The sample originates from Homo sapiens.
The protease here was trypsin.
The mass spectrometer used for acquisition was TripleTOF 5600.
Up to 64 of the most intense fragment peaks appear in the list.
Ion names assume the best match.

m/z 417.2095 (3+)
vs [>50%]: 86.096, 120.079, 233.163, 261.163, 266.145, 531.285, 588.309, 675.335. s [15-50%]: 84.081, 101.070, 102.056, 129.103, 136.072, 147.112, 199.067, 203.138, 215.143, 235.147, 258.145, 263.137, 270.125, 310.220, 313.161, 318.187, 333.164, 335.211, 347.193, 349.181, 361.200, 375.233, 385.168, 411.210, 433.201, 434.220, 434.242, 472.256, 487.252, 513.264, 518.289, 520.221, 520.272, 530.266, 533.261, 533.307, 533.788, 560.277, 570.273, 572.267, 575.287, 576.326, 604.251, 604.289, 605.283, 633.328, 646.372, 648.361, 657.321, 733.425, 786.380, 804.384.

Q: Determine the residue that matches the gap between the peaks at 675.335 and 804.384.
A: The spacing of 129.049 matches glutamate (E), whose residue mass is 129.043.

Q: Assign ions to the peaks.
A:
m/z 147.112: y(1) +K
m/z 347.193: y(3) +AE
m/z 434.220: y(4) +S
m/z 531.285: y(5) +P
m/z 266.145: y(5)^2+
m/z 588.309: y(6) +G
m/z 675.335: y(7) +S
m/z 804.384: y(8) +E
m/z 261.163: b(2) +LF
m/z 318.187: b(3) +G
m/z 575.287: b(5) +QE
m/z 129.103: y(1)-18
m/z 258.145: y(2)-18
m/z 513.264: y(5)-18
m/z 657.321: y(7)-18
m/z 786.380: y(8)-18
m/z 233.163: a(2)
m/z 411.210: p-18^3+
m/z 84.081: imm K-17
m/z 86.096: imm L/I
m/z 102.056: imm E
m/z 120.079: imm F

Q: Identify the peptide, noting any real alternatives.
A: LFGQESGPSAEK [99%]

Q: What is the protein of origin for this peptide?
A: FUN14 domain-containing protein 2 (FUNDC2, Q9BWH2), residues 69 to 80.

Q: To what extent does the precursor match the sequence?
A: Against the calculated m/z of 417.2068, the error is +6.4 ppm.